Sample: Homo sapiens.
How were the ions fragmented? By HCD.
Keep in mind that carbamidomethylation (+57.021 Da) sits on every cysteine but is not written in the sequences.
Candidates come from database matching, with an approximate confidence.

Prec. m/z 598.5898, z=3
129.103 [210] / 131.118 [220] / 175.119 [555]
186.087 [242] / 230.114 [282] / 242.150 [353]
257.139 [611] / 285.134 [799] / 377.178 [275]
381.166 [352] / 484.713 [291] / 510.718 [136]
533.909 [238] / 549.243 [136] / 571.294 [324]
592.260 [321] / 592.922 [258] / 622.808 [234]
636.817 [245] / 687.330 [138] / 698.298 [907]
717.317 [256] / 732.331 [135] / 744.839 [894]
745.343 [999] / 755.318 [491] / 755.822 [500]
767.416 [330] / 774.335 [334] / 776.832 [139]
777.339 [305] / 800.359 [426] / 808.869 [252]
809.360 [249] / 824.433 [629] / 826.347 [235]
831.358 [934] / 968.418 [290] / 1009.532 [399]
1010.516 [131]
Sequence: HFNPDGASHGGPQDSDR
Match probability: 0.99
Runners-up: none in contention
Monoisotopic mass: 1792.7513 Da
Error: -2.1 ppm
Share of listed intensity explained: 50%
Backbone bonds with an ion: 9 of 16
Protein match: Copper chaperone for superoxide dismutase (CCS, O14618)
Position in protein: 147-163
Observed mass: 1792.748 Da
Interpreted peaks: 175.119 y1, 257.139 a2, 285.134 b2, 377.178 y3, 381.166 b3-H2O, 484.713 y9 2+, 510.718 b10 2+, 592.260 y12 2+, 592.922 parent-NH3 3+, 698.298 y14 2+, 717.317 y6, 755.318 y15 2+, 755.822 y15 2+ M+1, 774.335 y7, 826.347 b8, 831.358 y8, 968.418 y9